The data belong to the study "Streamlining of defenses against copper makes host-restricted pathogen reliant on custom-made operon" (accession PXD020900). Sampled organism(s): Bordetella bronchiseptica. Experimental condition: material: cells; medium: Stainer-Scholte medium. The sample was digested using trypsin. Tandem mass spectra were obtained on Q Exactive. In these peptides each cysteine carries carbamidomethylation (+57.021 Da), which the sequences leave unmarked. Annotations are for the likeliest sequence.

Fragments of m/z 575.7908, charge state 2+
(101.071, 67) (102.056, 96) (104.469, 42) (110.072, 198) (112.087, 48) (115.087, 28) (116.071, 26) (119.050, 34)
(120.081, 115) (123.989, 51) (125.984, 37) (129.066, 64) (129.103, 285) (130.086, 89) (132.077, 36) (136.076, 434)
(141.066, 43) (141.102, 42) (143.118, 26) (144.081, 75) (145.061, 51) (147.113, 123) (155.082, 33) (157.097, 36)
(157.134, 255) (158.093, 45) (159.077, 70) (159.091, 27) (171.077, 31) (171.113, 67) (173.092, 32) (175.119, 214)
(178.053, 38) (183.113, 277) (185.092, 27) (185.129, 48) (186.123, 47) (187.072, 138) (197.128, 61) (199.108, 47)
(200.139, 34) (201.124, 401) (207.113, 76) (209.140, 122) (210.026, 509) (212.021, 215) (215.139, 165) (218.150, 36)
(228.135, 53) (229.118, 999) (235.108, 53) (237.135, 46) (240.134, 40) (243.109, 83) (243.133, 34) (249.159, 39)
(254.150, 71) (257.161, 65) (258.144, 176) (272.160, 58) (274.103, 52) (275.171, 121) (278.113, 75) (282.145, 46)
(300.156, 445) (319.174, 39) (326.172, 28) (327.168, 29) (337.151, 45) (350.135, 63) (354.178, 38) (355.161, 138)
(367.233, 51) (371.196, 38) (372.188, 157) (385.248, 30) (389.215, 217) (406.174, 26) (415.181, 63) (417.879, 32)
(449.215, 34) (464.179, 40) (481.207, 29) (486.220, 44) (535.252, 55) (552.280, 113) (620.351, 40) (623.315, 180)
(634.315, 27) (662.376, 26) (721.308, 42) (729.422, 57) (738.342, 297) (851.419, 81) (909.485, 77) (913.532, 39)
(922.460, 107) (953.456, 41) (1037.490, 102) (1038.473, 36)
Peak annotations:
- y1 +K, 147.11
- y2 +Q, 275.17
- y3 +N, 389.22
- y4 +Y, 552.28
- y5 +A, 623.32
- y6 +D, 738.34
- y7 +L, 851.42
- y8 +A, 922.46
- y9 +D, 1037.49
- b2 +LD, 229.12
- b3 +A, 300.16
- y1-H2O, 129.10
- y1-NH3, 130.09
- y2-H2O, 257.16
- y2-NH3, 258.14
- y3-NH3, 372.19
- y4-NH3, 535.25
- b3-H2O, 282.15
- a2, 201.12
- a3, 272.16
- int. AL-CO, 157.13
- int. DA-CO, 159.08
- int. AL, 185.13
- int. DA, 187.07
- int. AY-CO, 207.11
- int. AY, 235.11
- int. NQ, 243.11
- int. YN, 278.11
- int. DAY, 350.14
- int. YNQ, 406.17
- int. DALD, 415.18
- int. DAYN, 464.18
- immonium Q, 101.07
- immonium Y, 136.08
Assignment: LDALDAYNQK
Probability: 0.99
Modifications: none
Precursor error: +0.4 ppm
Explained intensity: 56%
Bonds covered: 9 of 9
Species: Bordetella bronchiseptica
Precursor neutral mass: 1149.567 Da